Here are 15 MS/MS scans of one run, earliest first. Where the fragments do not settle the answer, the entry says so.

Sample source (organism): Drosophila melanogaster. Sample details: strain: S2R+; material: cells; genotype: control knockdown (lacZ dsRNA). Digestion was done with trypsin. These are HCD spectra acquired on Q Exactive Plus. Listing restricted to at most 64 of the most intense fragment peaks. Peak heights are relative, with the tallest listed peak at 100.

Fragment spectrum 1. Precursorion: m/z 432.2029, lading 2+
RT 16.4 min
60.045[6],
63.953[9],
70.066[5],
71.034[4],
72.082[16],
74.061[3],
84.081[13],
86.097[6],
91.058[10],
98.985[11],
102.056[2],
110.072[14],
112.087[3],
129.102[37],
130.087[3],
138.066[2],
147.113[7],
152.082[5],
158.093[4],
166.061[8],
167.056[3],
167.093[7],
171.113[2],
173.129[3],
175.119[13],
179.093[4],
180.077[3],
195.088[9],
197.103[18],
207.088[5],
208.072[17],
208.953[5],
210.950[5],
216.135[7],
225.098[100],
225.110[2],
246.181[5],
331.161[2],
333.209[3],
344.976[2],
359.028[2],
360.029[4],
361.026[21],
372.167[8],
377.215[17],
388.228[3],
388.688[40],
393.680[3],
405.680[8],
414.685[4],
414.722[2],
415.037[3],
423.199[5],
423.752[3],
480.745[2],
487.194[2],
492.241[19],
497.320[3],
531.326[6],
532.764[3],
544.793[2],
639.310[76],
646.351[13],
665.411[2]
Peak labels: 175.119 -> y1 +R | 377.215 -> y3 +TT | 492.241 -> y4 +D | 639.310 -> y5 +F | 388.688 -> y6++ +H | 225.098 -> b2 +SH | 372.167 -> b3 +F | 487.194 -> b4 +D | 158.093 -> y1-NH3 | 207.088 -> b2-H2O | 60.045 -> a1 | 197.103 -> a2 | 423.199 -> p-H2O++ | 74.061 -> immonium T | 110.072 -> immonium H | 112.087 -> immonium R-NH3
Peptide call: SHFDTTR
Probability correct: 99%

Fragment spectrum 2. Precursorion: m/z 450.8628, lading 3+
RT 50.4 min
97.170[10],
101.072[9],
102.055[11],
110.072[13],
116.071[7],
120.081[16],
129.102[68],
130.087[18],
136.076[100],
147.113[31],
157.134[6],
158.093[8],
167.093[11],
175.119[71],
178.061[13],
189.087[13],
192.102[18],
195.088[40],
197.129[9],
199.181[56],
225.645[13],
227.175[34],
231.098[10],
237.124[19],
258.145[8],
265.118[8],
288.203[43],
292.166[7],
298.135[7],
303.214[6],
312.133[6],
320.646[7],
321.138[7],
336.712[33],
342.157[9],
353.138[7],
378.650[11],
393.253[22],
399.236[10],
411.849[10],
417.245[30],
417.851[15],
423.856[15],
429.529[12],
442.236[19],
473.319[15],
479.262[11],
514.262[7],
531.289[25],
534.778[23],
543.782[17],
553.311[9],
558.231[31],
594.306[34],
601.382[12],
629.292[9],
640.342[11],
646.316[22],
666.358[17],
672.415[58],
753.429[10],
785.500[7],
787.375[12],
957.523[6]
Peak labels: 175.119 -> y1 +R | 288.203 -> y2 +I | 417.245 -> y3 +E | 531.289 -> y4 +N | 646.316 -> y5 +D | 195.088 -> b2 +GH | 342.157 -> b3 +F | 558.231 -> b5 +TD | 353.138 -> b6++ +M(ox) | 158.093 -> y1-NH3 | 399.236 -> y3-H2O | 514.262 -> y4-NH3 | 629.292 -> y5-NH3 | 167.093 -> a2 | 429.529 -> p-CH4SO+++ | 102.055 -> immonium E | 110.072 -> immonium H | 120.081 -> immonium F
Peptide call: GHFTDM(ox)DNEIR
Probability correct: 99%

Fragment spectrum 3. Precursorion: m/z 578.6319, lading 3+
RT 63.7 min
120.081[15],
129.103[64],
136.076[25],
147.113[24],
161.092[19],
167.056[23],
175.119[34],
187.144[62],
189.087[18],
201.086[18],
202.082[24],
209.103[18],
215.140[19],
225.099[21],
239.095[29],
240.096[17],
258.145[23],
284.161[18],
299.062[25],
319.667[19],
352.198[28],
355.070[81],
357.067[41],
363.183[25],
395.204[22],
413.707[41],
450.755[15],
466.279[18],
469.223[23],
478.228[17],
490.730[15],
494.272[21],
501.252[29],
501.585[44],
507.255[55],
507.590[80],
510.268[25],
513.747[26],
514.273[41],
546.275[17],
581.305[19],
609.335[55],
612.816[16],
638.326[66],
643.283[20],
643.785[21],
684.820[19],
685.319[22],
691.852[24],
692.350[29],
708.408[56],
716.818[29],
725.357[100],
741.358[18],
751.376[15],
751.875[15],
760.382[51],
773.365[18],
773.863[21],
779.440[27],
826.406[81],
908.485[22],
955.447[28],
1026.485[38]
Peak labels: 175.119 -> y1 +R | 466.279 -> y3 +YK | 581.305 -> y4 +D | 638.326 -> y5 +G | 319.667 -> y5++ | 725.357 -> y6 +S | 363.183 -> y6++ | 826.406 -> y7 +T | 413.707 -> y7++ | 955.447 -> y8 +E | 478.228 -> y8++ | 1026.485 -> y9 +A | 513.747 -> y9++ | 612.816 -> y11++ +VV | 691.852 -> y13++ +SA | 760.382 -> y14++ +H | 507.255 -> y14+++ | 215.140 -> b2 +TL | 352.198 -> b3 +H | 510.268 -> b5 +SA | 609.335 -> b6 +V | 708.408 -> b7 +V | 779.440 -> b8 +A | 908.485 -> b9 +E | 469.223 -> y8-H2O++ | 751.376 -> y14-H2O++ | 187.144 -> a2 | 161.092 -> int TS-CO | 189.087 -> int TS | 201.086 -> int AE | 225.099 -> int HS | 258.145 -> int SAV | 395.204 -> int HSAV | 136.076 -> immonium Y | 507.590 -> y14+++ M+1 | 692.350 -> y13++ M+1 | 751.875 -> y14-H2O++ M+1
Peptide call: TLHSAVVAETSGDYKR
Probability correct: 99%
Species: Drosophila melanogaster

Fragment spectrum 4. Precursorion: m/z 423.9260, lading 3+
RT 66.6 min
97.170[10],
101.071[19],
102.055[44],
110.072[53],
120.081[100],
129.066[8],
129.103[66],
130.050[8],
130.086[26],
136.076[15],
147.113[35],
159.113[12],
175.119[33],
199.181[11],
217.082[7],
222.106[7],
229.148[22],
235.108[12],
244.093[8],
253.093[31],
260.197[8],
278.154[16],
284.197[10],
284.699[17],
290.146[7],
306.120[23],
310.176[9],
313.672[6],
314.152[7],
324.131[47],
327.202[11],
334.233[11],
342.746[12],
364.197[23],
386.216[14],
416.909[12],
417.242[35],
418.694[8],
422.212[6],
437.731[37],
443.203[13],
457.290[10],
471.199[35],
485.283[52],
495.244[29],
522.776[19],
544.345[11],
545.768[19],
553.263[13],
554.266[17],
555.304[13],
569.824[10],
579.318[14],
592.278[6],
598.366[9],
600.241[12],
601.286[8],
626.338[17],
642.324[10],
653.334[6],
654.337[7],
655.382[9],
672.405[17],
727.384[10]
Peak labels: 147.113 -> y1 +K | 260.197 -> y2 +I | 544.345 -> y5 +NAV | 672.405 -> y6 +Q | 386.216 -> b3 +TRQ | 485.283 -> b4 +V | 598.366 -> b5 +I | 129.103 -> y1-H2O | 130.086 -> y1-NH3 | 655.382 -> y6-NH3 | 457.290 -> a4 | 101.071 -> immonium Q
Peptide call: TRQVIQNAVIK
Probability correct: 99%
Species: Drosophila melanogaster

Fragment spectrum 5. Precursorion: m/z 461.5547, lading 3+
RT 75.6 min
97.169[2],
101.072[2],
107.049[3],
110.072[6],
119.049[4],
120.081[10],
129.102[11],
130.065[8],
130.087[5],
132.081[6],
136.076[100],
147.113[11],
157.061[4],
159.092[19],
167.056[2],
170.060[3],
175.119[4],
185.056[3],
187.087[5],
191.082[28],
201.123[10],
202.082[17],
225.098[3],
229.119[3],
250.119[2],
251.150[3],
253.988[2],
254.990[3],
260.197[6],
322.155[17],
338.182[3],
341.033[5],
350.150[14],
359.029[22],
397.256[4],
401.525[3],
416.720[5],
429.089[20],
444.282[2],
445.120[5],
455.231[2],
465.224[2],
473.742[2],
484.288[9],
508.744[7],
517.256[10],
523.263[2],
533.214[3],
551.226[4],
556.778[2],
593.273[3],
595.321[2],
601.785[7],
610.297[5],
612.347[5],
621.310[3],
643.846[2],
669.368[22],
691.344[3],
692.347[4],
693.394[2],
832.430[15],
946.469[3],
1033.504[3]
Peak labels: 147.113 -> y1 +K | 260.197 -> y2 +L | 397.256 -> y3 +H | 484.288 -> y4 +S | 612.347 -> y5 +Q | 669.368 -> y6 +G | 832.430 -> y7 +Y | 416.720 -> y7++ | 946.469 -> y8 +N | 473.742 -> y8++ | 1033.504 -> y9 +S | 517.256 -> y9++ | 610.297 -> y10++ +W | 350.150 -> b2 +YW | 551.226 -> b4 +SN | 129.102 -> y1-H2O | 130.087 -> y1-NH3 | 595.321 -> y5-NH3 | 465.224 -> y8-NH3++ | 508.744 -> y9-NH3++ | 601.785 -> y10-NH3++ | 533.214 -> b4-H2O | 322.155 -> a2 | 202.082 -> int SN | 225.098 -> int SH | 251.150 -> int HL | 338.182 -> int SHL | 101.072 -> immonium Q | 110.072 -> immonium H | 136.076 -> immonium Y | 159.092 -> immonium W
Peptide call: YWSNYGQSHLK
Probability correct: 99%
Species: Drosophila melanogaster

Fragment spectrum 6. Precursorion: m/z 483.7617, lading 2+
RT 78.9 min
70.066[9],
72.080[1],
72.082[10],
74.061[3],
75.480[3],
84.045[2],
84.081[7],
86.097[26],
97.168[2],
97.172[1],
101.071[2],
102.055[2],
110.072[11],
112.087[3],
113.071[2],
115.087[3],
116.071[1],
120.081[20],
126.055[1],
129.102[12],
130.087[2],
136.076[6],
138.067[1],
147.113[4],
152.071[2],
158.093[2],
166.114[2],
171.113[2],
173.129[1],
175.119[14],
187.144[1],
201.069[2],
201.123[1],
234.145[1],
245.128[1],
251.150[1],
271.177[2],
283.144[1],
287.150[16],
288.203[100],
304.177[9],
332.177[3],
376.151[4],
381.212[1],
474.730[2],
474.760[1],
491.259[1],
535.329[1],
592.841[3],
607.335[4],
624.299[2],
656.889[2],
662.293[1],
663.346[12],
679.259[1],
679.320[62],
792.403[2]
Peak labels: 175.119 -> y1 +R | 288.203 -> y2 +L | 663.346 -> y5 +PYD | 332.177 -> y5++ | 304.177 -> b2 +FR | 679.320 -> b5 +PYD | 792.403 -> b6 +L | 158.093 -> y1-NH3 | 271.177 -> y2-NH3 | 287.150 -> b2-NH3 | 662.293 -> b5-NH3 | 474.760 -> p-H2O++ | 376.151 -> int PYD | 70.066 -> immonium P | 86.097 -> immonium L/I | 112.087 -> immonium R-NH3 | 120.081 -> immonium F | 136.076 -> immonium Y
Peptide call: FRPYDLR
Probability correct: 45%
Could also be: none of these (55%)

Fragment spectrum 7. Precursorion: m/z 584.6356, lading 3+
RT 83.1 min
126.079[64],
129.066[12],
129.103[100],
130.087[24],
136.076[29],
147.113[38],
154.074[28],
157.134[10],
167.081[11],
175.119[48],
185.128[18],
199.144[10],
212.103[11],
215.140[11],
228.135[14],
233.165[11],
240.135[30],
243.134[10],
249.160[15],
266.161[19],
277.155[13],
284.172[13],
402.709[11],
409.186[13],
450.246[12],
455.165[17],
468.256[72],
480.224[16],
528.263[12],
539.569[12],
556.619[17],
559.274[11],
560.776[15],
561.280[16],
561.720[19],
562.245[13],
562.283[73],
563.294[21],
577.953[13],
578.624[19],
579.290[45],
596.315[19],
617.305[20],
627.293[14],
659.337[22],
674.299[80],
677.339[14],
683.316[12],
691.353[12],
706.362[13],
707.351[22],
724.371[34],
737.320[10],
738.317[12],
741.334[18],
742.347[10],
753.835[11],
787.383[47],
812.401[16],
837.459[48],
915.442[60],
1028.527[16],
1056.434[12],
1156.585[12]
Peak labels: 147.113 -> y1 +K | 284.172 -> y2 +H | 468.256 -> y4 +PS | 596.315 -> y5 +Q | 724.371 -> y6 +Q | 837.459 -> y7 +L | 812.401 -> y14++ | 559.274 -> b5 | 674.299 -> b6 +D | 787.383 -> b7 +L | 915.442 -> b8 +Q | 1028.527 -> b9 +L | 1156.585 -> b10 +Q | 691.353 -> b12++ +QP | 129.103 -> y1-H2O | 130.087 -> y1-NH3 | 266.161 -> y2-H2O | 450.246 -> y4-H2O | 579.290 -> y5-NH3 | 706.362 -> y6-H2O | 707.351 -> y6-NH3
Peptide call: KSDLDDLQLQQPSHK
Probability correct: 99%

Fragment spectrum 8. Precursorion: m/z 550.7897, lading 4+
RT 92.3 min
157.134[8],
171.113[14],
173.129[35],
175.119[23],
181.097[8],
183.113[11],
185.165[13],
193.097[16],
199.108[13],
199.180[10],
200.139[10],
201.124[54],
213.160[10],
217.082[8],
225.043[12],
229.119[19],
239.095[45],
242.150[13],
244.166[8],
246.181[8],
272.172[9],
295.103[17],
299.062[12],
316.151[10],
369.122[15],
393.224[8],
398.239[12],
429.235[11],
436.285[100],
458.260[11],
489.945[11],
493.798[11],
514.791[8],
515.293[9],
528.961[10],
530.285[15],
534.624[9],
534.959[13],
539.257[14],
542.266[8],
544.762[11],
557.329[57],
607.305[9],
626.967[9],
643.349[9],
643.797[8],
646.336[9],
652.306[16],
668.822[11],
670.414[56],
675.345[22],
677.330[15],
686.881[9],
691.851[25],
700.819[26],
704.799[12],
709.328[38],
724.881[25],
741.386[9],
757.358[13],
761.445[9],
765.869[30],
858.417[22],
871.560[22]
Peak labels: 544.762 -> y9++ | 652.306 -> y11++ +NT | 709.328 -> y12++ +N | 765.869 -> y13++ +L | 458.260 -> b4 | 557.329 -> b5 +V | 670.414 -> b6 +L | 643.797 -> y11-NH3++ | 677.330 -> y12-CH4SO++ | 700.819 -> y12-NH3++ | 757.358 -> y13-NH3++ | 316.151 -> int TDV | 429.235 -> int ITDV
Peptide call: KITDVLLNNTNVKDHSNM(ox)K
Probability correct: 90%

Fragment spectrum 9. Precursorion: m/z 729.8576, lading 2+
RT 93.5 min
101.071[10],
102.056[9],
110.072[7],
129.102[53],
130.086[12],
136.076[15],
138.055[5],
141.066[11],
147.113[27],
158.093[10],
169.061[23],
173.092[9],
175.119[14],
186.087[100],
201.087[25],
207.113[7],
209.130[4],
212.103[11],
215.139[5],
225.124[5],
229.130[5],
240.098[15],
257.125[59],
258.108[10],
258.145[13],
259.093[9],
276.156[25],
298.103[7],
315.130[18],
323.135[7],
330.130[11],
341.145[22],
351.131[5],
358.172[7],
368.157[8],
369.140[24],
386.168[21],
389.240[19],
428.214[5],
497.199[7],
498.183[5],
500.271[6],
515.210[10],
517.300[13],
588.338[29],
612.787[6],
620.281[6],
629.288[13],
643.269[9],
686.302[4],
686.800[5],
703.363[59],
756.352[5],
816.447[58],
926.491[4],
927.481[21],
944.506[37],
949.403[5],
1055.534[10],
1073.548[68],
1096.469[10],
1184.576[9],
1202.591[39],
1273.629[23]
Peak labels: 147.113 -> y1 +K | 276.156 -> y2 +E | 389.240 -> y3 +I | 517.300 -> y4 +Q | 588.338 -> y5 +A | 703.363 -> y6 +D | 816.447 -> y7 +L | 944.506 -> y8 +Q | 1073.548 -> y9 +E | 1202.591 -> y10 +E | 1273.629 -> y11 +A | 186.087 -> b2 +AN | 257.125 -> b3 +A | 386.168 -> b4 +E | 515.210 -> b5 +E | 643.269 -> b6 +Q | 756.352 -> b7 +L | 129.102 -> y1-H2O | 130.086 -> y1-NH3 | 258.145 -> y2-H2O | 500.271 -> y4-NH3 | 926.491 -> y8-H2O | 927.481 -> y8-NH3 | 1055.534 -> y9-H2O | 1184.576 -> y10-H2O | 169.061 -> b2-NH3 | 240.098 -> b3-NH3 | 368.157 -> b4-H2O | 369.140 -> b4-NH3 | 497.199 -> b5-H2O | 498.183 -> b5-NH3 | 158.093 -> a2 | 229.130 -> a3 | 358.172 -> a4 | 173.092 -> int AE-CO | 201.087 -> int AE | 258.108 -> int EQ | 259.093 -> int EE | 315.130 -> int NAE | 330.130 -> int AEE | 428.214 -> int QLDA | 101.071 -> immonium Q | 102.056 -> immonium E
Peptide call: ANAEEQLDAQIEK
Probability correct: 99%
Species: Drosophila melanogaster

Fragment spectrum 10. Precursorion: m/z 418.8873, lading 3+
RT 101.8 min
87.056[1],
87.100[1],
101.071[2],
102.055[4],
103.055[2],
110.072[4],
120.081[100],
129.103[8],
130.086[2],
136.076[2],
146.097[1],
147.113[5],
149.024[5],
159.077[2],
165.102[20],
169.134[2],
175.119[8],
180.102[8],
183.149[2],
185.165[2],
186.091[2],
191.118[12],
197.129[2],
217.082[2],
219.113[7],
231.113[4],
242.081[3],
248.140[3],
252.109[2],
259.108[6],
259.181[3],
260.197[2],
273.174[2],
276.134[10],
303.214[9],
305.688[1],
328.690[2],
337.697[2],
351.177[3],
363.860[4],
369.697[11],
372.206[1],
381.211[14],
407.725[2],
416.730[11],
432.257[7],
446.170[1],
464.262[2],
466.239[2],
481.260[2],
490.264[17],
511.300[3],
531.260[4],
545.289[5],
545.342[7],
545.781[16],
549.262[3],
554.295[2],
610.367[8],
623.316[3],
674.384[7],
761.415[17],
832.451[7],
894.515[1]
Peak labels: 175.119 -> y1 +R | 303.214 -> y2 +K | 432.257 -> y3 +E | 545.342 -> y4 +I | 273.174 -> y4++ | 674.384 -> y5 +E | 337.697 -> y5++ | 761.415 -> y6 +S | 381.211 -> y6++ | 832.451 -> y7 +A | 416.730 -> y7++ | 490.264 -> y8++ +F | 554.295 -> y9++ +Q | 276.134 -> b2 +FQ | 328.690 -> y5-H2O++ | 372.206 -> y6-H2O++ | 407.725 -> y7-H2O++ | 481.260 -> y8-H2O++ | 545.289 -> y9-H2O++ | 545.781 -> y9-NH3++ | 259.108 -> b2-NH3 | 248.140 -> a2 | 159.077 -> int AS | 191.118 -> int FA-CO | 217.082 -> int SE | 219.113 -> int FA | 101.071 -> immonium Q | 102.055 -> immonium E | 120.081 -> immonium F
Peptide call: FQFASEIEKR
Probability correct: 99%
Species: Drosophila melanogaster
Apparently also in the isolation window: IM(ox)VNGIVNHIK/3 at m/z 418.57, with 147.113 -> y1 | 260.197 -> y2 | 511.300 -> y4 | 531.260 -> b5 | 610.367 -> y5 | 894.515 -> y8

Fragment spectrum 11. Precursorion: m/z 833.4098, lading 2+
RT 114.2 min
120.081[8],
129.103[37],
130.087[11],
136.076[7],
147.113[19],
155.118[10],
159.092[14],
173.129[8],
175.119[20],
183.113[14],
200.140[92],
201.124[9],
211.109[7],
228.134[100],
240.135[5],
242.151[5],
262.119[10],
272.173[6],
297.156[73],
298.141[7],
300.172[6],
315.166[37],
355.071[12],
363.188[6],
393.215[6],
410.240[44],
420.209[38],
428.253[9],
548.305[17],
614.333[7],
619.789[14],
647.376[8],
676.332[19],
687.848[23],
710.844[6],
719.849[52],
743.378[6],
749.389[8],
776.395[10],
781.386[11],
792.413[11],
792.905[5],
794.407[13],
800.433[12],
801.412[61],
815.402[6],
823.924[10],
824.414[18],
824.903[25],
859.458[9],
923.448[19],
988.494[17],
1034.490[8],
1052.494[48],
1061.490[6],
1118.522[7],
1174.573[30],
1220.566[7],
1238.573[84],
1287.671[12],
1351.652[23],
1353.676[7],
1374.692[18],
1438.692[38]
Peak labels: 147.113 -> y1 +K | 363.188 -> y3 +SE | 420.209 -> y4 +G | 548.305 -> y5 +K | 647.376 -> y6 +V | 794.407 -> y7 +M(ox) | 923.448 -> y8 +E | 1052.494 -> y9 +E | 1238.573 -> y10 +W | 619.789 -> y10++ | 1351.652 -> y11 +L | 676.332 -> y11++ | 1438.692 -> y12 +S | 719.849 -> y12++ | 776.395 -> y13++ +L | 228.134 -> b2 +NL | 315.166 -> b3 +S | 428.253 -> b4 +L | 614.333 -> b5 +W | 743.378 -> b6 +E | 1118.522 -> b9 +EM(ox)V | 129.103 -> y1-H2O | 130.087 -> y1-NH3 | 859.458 -> y8-CH4SO | 988.494 -> y9-CH4SO | 1034.490 -> y9-H2O | 1174.573 -> y10-CH4SO | 1220.566 -> y10-H2O | 1374.692 -> y12-CH4SO | 687.848 -> y12-CH4SO++ | 710.844 -> y12-H2O++ | 211.109 -> b2-NH3 | 297.156 -> b3-H2O | 298.141 -> b3-NH3 | 410.240 -> b4-H2O | 200.140 -> a2 | 801.412 -> p-CH4SO++ | 824.414 -> p-H2O++ | 824.903 -> p-NH3++ | 173.129 -> int LS-CO | 183.113 -> int LS-H2O | 201.124 -> int LS | 300.172 -> int LW | 159.092 -> immonium W
Peptide call: NLSLWEEM(ox)VKGSEK
Probability correct: 99%
Species: Drosophila melanogaster

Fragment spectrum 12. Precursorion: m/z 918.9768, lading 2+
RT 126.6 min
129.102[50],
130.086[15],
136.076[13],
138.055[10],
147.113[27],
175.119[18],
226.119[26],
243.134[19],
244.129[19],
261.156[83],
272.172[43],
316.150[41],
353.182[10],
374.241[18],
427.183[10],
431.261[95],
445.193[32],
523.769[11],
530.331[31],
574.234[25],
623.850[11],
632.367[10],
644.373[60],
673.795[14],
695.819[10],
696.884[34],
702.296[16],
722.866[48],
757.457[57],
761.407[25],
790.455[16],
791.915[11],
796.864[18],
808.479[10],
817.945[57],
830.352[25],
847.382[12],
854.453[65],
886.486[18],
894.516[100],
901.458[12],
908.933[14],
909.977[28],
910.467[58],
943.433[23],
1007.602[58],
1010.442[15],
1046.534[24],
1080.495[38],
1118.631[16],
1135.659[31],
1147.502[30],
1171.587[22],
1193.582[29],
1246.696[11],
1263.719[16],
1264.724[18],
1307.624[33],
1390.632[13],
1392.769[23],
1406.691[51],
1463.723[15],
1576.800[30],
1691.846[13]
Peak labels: 147.113 -> y1 +K | 261.156 -> y2 +N | 374.241 -> y3 +L | 431.261 -> y4 +G | 530.331 -> y5 +V | 644.373 -> y6 +N | 757.457 -> y7 +L | 894.516 -> y8 +H | 1007.602 -> y9 +L | 1135.659 -> y10 +Q | 1263.719 -> y11 +Q | 632.367 -> y11++ | 1392.769 -> y12 +E | 696.884 -> y12++ | 761.407 -> y13++ +E | 817.945 -> y14++ +L | 316.150 -> b3 +SDL | 445.193 -> b4 +E | 574.234 -> b5 +E | 702.296 -> b6 +Q | 830.352 -> b7 +Q | 943.433 -> b8 +L | 1080.495 -> b9 +H | 1193.582 -> b10 +L | 1307.624 -> b11 +N | 1406.691 -> b12 +V | 1463.723 -> b13 +G | 1576.800 -> b14 +L | 129.102 -> y1-H2O | 130.086 -> y1-NH3 | 244.129 -> y2-NH3 | 1118.631 -> y10-NH3 | 1246.696 -> y11-NH3 | 623.850 -> y11-NH3++ | 427.183 -> b4-H2O | 909.977 -> p-H2O++ | 910.467 -> p-NH3++ | 243.134 -> int LE | 1264.724 -> y11 M+1
Peptide call: SDLEEQQLHLNVGLNK
Probability correct: 99%
Species: Drosophila melanogaster

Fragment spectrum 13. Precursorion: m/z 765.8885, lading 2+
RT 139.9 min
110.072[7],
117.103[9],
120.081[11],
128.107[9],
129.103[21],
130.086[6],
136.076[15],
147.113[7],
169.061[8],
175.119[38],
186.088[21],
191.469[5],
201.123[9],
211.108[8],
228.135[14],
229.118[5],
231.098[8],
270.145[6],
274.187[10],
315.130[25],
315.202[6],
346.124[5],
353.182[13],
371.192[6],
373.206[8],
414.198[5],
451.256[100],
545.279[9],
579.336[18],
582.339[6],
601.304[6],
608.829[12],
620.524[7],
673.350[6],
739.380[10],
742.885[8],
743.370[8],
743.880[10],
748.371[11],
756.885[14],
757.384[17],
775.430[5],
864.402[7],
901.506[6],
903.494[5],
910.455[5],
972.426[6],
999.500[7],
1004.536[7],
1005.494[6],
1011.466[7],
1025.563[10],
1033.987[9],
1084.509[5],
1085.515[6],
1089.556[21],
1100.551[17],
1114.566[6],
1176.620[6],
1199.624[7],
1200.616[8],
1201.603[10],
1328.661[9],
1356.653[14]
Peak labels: 175.119 -> y1 +R | 582.339 -> y4 +FFI | 901.506 -> y6 +YR | 451.256 -> y6++ | 608.829 -> y9++ +VTD | 673.350 -> y10++ +E | 186.088 -> b2 +GQ | 315.130 -> b3 +E | 414.198 -> b4 +V | 1356.653 -> b11 | 999.500 -> y7-NH3 | 1100.551 -> y8-NH3 | 1199.624 -> y9-NH3 | 1328.661 -> y10-NH3 | 169.061 -> b2-NH3 | 756.885 -> p-H2O++ | 201.123 -> int VT | 211.108 -> int EV-H2O | 229.118 -> int EV | 120.081 -> immonium F | 136.076 -> immonium Y | 757.384 -> p-H2O++ M+1
Peptide call: GQEVTDYRFFIR
Probability correct: 99%
Species: Drosophila melanogaster

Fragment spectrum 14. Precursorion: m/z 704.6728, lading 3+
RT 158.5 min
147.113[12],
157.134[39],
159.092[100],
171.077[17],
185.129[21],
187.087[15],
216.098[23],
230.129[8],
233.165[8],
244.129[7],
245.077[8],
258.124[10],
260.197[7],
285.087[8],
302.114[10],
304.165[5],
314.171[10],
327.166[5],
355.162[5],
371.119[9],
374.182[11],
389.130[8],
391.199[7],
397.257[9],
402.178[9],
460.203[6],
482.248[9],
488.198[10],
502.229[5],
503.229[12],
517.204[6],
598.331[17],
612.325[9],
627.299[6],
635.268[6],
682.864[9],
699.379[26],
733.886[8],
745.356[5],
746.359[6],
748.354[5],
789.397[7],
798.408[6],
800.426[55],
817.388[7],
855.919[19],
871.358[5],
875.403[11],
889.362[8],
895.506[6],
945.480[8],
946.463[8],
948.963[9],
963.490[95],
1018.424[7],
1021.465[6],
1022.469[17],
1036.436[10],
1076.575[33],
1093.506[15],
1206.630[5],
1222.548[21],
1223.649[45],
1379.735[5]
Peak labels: 147.113 -> y1 +K | 260.197 -> y2 +I | 397.257 -> y3 +H | 598.331 -> y5 +SN | 699.379 -> y6 +T | 800.426 -> y7 +T | 963.490 -> y8 +Y | 482.248 -> y8++ | 1076.575 -> y9 +I | 1223.649 -> y10 +F | 612.325 -> y10++ | 1379.735 -> y12 +GV | 733.886 -> y13++ +S | 798.408 -> y14++ +E | 855.919 -> y15++ +D | 948.963 -> y16++ +W | 216.098 -> b3 +SGA | 402.178 -> b4 +W | 517.204 -> b5 +D | 889.362 -> b9 | 1036.436 -> b10 +F | 945.480 -> y8-H2O | 946.463 -> y8-NH3 | 789.397 -> y14-H2O++ | 871.358 -> b9-H2O | 1018.424 -> b10-H2O | 374.182 -> a4 | 230.129 -> int AW-CO | 244.129 -> int SGV | 245.077 -> int DE | 258.124 -> int AW | 302.114 -> int WD | 304.165 -> int GVF | 389.130 -> int DESG | 391.199 -> int SGVF | 159.092 -> immonium W
Peptide call: SGAWDESGVFIYTTSNHIK
Probability correct: 99%
Species: Drosophila melanogaster
Apparently also in the isolation window: AIEAFEEIC(nem)QK/2 at m/z 703.34, with 185.129 -> b2 | 314.171 -> b3 | 503.229 -> y3 | 745.356 -> y5 | 1021.465 -> y7

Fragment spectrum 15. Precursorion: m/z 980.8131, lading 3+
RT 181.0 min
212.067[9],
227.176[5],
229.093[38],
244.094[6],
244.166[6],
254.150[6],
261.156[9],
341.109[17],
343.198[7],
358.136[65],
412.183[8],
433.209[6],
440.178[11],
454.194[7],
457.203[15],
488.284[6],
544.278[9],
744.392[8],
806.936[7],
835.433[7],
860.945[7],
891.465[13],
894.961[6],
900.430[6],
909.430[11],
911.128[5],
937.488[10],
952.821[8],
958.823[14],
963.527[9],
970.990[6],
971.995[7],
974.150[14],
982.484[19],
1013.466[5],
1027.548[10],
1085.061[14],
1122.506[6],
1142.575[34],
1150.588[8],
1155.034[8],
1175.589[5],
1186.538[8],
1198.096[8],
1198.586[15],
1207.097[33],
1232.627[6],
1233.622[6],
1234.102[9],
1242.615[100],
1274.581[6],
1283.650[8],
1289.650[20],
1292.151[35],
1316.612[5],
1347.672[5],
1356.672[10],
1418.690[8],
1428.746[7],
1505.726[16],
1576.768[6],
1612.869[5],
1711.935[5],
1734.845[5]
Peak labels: 261.156 -> y2 +NK | 488.284 -> y4 +NI | 1428.746 -> y12 | 1612.869 -> y14 +AL | 806.936 -> y14++ | 1711.935 -> y15 +V | 1027.548 -> y18++ +ENV | 1085.061 -> y19++ +D | 1142.575 -> y20++ +D | 1207.097 -> y21++ +E | 1242.615 -> y22++ +A | 1292.151 -> y23++ +V | 1356.672 -> y24++ +E | 229.093 -> b2 +NN | 358.136 -> b3 +E | 457.203 -> b4 +V | 1198.096 -> y21-H2O++ | 1198.586 -> y21-NH3++ | 1234.102 -> y22-NH3++ | 1347.672 -> y24-H2O++ | 212.067 -> b2-NH3 | 341.109 -> b3-NH3 | 440.178 -> b4-NH3 | 244.094 -> int NE
Peptide call: NNEVAEDDENVVALAEIDRINENINK
Probability correct: 90%
Species: Drosophila melanogaster